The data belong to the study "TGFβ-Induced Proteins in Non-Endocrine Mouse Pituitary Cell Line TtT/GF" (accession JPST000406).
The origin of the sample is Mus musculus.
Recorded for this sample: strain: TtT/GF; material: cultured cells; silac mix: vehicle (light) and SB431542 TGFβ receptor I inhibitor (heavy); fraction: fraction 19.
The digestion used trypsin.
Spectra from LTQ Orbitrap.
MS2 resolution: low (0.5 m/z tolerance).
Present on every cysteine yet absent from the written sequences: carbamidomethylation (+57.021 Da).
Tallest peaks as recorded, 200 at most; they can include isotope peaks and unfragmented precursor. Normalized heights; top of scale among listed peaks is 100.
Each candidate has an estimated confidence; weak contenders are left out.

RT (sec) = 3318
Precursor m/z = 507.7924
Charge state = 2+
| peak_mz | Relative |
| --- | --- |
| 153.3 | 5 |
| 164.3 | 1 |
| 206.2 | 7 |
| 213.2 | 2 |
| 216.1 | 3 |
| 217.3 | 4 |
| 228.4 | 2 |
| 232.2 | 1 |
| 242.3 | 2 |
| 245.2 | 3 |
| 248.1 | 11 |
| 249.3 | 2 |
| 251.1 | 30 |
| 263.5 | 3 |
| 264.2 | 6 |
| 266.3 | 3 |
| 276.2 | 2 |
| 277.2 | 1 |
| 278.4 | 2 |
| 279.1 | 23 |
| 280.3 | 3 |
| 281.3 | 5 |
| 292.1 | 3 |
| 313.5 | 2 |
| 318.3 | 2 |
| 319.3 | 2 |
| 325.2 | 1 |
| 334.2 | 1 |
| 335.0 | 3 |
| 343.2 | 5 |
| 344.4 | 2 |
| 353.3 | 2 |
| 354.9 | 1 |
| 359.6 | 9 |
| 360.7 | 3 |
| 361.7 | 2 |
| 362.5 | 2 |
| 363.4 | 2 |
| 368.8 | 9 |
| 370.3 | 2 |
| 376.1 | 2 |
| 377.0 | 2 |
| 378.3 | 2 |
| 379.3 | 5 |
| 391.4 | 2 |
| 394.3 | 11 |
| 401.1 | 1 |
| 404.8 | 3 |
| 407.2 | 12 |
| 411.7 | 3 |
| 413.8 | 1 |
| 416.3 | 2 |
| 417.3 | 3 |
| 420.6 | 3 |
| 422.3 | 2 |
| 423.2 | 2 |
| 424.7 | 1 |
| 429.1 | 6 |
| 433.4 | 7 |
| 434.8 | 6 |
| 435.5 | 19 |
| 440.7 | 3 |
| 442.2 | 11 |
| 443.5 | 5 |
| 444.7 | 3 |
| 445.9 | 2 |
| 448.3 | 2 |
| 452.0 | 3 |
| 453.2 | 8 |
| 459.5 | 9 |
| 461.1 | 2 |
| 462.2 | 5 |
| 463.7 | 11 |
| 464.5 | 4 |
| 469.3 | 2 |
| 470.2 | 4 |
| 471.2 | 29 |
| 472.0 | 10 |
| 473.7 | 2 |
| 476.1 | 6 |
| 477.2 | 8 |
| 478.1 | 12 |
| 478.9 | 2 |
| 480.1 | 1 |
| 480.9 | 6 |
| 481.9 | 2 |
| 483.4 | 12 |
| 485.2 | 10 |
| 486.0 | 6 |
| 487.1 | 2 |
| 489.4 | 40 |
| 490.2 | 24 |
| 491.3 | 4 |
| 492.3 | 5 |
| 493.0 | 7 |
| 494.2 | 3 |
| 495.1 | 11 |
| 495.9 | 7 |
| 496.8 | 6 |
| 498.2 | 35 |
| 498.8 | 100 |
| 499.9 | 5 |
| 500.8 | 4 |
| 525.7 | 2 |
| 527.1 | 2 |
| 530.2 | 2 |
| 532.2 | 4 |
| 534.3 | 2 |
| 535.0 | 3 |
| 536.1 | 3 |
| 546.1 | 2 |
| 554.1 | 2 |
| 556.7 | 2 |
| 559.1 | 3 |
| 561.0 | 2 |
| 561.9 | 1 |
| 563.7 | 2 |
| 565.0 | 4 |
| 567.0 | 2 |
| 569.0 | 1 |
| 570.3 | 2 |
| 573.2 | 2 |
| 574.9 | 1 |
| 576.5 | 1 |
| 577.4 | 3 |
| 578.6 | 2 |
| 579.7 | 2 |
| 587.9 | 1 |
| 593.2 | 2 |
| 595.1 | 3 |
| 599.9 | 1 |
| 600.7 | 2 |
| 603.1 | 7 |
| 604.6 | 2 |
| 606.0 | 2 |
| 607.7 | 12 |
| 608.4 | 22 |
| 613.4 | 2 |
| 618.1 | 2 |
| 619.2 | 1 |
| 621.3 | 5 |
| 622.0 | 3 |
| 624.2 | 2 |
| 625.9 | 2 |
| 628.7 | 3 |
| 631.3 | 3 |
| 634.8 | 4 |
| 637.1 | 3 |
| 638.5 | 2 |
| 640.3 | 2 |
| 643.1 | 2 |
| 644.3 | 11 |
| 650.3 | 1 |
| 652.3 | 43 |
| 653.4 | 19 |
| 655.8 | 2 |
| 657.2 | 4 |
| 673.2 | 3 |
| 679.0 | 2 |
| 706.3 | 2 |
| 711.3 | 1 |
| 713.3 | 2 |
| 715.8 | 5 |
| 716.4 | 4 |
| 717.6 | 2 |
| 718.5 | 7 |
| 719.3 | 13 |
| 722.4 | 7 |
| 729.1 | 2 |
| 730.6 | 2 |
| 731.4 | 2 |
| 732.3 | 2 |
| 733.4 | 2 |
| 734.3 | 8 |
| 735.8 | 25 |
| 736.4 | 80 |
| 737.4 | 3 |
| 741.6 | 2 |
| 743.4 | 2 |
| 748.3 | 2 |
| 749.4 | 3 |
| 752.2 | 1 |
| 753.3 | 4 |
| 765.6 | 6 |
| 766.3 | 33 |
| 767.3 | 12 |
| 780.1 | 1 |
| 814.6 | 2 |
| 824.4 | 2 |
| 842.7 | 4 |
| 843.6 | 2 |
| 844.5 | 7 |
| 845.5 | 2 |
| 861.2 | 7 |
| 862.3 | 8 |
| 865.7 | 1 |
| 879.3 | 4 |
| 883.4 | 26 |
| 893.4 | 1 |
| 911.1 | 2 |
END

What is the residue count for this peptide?
Peptide length = 8 residues.

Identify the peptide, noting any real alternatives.
MFQTLIQK[+6.0201] (very strong)

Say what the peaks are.
m/z 498.8: parent-H2O++
m/z 736.4: y6+
m/z 251.1: a2+
m/z 883.4: y7+
m/z 279.1: b2+
m/z 608.4: y5+
m/z 407.2: b3+
m/z 394.3: y3+
m/z 442.2: y7++
m/z 368.8: y6++
m/z 734.3: b6+
m/z 264.2: y2-NH3+
m/z 621.3: b5+
m/z 716.4: b6-H2O+
m/z 737.4: y6+ iso1

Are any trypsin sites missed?
It has none.

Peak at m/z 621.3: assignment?
Identity of m/z 621.3: b5+ - the first 5 residues (MFQTL), charge 1+.

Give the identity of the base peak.
The peak at m/z 498.8 belongs to parent-H2O++, i.e. the whole peptide after loss of water.

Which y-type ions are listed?
y3, y5, y6 and y7.